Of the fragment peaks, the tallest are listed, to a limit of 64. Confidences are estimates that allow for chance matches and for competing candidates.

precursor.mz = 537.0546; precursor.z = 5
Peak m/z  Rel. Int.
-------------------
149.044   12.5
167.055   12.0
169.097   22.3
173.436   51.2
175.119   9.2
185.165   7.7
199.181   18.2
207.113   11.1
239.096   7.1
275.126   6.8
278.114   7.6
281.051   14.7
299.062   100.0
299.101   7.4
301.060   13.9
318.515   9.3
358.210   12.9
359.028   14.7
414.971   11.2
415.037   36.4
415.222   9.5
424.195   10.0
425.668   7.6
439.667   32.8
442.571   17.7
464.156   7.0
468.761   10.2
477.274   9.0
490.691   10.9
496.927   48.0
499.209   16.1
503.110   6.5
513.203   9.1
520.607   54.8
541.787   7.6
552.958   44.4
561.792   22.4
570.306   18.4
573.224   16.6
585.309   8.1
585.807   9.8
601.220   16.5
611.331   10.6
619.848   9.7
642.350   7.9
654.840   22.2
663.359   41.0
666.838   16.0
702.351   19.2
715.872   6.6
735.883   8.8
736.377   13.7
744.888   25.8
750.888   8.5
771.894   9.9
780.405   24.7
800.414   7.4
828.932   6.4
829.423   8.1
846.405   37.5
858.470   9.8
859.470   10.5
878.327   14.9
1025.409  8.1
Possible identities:
1. YM(diox)HHYNFPAYSVGEARPSRGPGR (very likely, 85%)
2. another sequence or form (long shot, 15%)
Chemical formula: C118H169N37O34S
Explained intensity: 50%
Bonds covered: 11 of 22
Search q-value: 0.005
Protein match: Polyribonucleotide nucleotidyltransferase (pnp, Q18BI4)
Position in protein: 378-400
Taxon: Clostridioides difficile
Order not shown by the fragments: Y1-H3, Y5-N6, G13-E14, A15-G22
Labelled peaks:
520.607	y15+++
496.927	y14+++
552.958	y16+++
663.359	y13++
439.667	b6++
744.888	y14++
780.405	y15++
561.792	y11-NH3++
169.097	internal-PA
654.840	y13-NH3++
570.306	y11++
442.571	y13+++
573.224	a4
601.220	b4
878.327	b6
736.377	y14-NH3++
611.331	y6-H2O
468.761	y9-NH3++
771.894	y15-NH3++
619.848	y12++
318.515	y9+++
175.119	y1
513.203	b7++
477.274	y9++
735.883	y14-H2O++
1025.409	b7
278.114	internal-YN
464.156	b3
275.126	internal-HH
828.932	y16++

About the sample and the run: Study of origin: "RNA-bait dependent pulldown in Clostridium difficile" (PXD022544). The origin of the sample is Clostridioides difficile 630. Sample details: strain: 630; material: cell lysate; extract: RNA-bait pull-down eluate (streptavidin beads). The peptides result from digestion with trypsin. Instrument = Orbitrap Fusion; fragmentation = HCD.